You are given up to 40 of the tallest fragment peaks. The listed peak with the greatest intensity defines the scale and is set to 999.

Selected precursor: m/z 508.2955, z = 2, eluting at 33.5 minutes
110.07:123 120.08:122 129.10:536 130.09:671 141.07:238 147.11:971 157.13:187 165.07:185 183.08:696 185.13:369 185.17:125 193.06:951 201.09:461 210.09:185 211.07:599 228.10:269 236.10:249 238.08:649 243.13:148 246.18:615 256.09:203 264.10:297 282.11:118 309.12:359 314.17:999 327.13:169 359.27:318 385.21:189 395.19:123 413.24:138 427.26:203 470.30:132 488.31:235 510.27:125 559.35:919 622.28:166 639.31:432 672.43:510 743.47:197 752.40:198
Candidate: (cam)-QSALAELVK
ID confidence: 0.45
Alternative assignments: none
Measured neutral mass: 1014.576 Da
Fragment annotation:
110.07 123 ?
120.08 122 ?
129.10 536 y1-H2O
130.09 671 y1-NH3
141.07 238 ?
147.11 971 y1
157.13 187 ?
165.07 185 ?
183.08 696 ?
185.13 369 ?
185.17 125 ?
193.06 951 ?
201.09 461 ?
210.09 185 ?
211.07 599 ?
228.10 269 ?
236.10 249 ?
238.08 649 ?
243.13 148 ?
246.18 615 y2
256.09 203 b2-NH3
264.10 297 ?
282.11 118 ?
309.12 359 ?
314.17 999 LAE internal
327.13 169 b3-NH3
359.27 318 y3
385.21 189 ALAE internal
395.19 123 ?
413.24 138 AELV internal
427.26 203 LAEL internal
470.30 132 y4-H2O
488.31 235 y4
510.27 125 b5-H2O
559.35 919 y5
622.28 166 ?
639.31 432 b6-H2O
672.43 510 y6
743.47 197 y7
752.40 198 b7-H2O

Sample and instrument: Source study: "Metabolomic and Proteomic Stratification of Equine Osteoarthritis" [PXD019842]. Derived from Equus caballus. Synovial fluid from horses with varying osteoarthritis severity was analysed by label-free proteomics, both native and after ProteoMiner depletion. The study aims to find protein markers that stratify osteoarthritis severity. Experimental condition: material: synovial fluid; extract: native (no depletion). Protease used: trypsin. The data come from Q Exactive.